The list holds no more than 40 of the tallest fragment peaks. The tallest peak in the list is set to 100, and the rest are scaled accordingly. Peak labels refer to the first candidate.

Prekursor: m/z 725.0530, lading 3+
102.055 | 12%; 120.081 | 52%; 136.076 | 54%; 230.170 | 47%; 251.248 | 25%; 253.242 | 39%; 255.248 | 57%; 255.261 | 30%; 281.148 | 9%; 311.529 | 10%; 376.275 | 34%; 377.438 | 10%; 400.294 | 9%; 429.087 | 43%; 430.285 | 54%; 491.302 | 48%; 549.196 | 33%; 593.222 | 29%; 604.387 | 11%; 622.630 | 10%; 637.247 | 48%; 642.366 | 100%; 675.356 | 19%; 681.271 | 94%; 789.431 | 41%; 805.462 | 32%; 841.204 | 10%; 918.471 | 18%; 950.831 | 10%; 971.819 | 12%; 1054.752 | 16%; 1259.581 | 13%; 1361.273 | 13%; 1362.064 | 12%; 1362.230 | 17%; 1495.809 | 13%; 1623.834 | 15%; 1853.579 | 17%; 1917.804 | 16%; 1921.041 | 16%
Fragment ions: 376.275 (y1 +K[+229.1629]), 491.302 (y2 +D), 604.387 (y3 +I), 805.462 (y5 +SN), 430.285 (b2 +[+229.1629]-TV), 642.366 (b4 +PD), 789.431 (b5 +F), 918.471 (b6 +E), 102.055 (imm. E), 120.081 (imm. F), 136.076 (imm. Y), 230.170 (intact tag)
Shortlist:
1. [+229.1629]-TVPDFESTYVSNIDK[+229.1629], probability 0.99
Calculated mass: 2172.1356 Da | Explained intensity: 44% | Bond coverage: 8 of 14 | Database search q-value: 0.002 | Protein's organism: Cyprinodon variegatus | Observed mass: 2172.137 Da | Peptide ends: one end was not made by the enzyme | Order not fixed by the main ion series: T1-V2, P3-D4, S7-V10, S11-N12

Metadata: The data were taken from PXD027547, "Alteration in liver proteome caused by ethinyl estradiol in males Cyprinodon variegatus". Organism(s): Cyprinodon variegatus. Conditions of this sample: run type: fraction series; material: liver; sex: male; TMT mix: 5 ethinyl estradiol 100 ng/L pools and 5 solvent control (DMSO) pools; time: 7 days exposure. Digested with trypsin. Recorded on LTQ Orbitrap Elite.